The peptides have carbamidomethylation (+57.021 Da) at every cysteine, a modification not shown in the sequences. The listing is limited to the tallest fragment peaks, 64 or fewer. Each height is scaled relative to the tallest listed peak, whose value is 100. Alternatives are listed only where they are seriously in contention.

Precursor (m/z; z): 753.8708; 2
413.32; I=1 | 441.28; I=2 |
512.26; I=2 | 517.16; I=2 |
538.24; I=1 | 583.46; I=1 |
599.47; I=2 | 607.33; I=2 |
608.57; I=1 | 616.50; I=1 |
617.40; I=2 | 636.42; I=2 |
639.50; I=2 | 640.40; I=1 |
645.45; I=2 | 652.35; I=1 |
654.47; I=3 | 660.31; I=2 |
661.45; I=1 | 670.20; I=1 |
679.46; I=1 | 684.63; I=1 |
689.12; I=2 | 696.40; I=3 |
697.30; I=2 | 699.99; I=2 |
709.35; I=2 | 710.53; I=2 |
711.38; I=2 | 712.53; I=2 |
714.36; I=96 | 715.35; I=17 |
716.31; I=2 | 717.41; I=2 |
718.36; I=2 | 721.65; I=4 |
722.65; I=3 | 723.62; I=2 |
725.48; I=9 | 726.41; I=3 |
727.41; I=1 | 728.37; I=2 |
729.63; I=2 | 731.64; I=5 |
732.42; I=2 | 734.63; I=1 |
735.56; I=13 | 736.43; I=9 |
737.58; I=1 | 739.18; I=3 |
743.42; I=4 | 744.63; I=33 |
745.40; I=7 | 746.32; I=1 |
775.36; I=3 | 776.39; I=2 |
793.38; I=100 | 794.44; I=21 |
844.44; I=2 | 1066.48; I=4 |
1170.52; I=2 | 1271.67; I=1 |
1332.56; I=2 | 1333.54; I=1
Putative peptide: (+42.01)-RLEGTDPGTFSER (65%)
Measured neutral mass: 1505.727 Da
Annotation: 441.28 [b3]; 639.50 [y5]; 714.36 [b6]; 715.35 [b6 isotope]; 744.63 [p-H2O++]; 775.36 [y7-H2O]; 793.38 [y7]; 1066.48 [y10]; 1332.56 [b12]; 1333.54 [b12 isotope]

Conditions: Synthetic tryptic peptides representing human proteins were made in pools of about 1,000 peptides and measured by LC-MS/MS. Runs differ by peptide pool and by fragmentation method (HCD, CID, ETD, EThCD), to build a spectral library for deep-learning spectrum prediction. Recorded for this sample: run type: standard; material: synthetic tryptic peptide pool. Measured on Orbitrap Fusion ETD (CID). Fragment m/z values are accurate only to about 0.5. Sample: chemically synthesised peptides.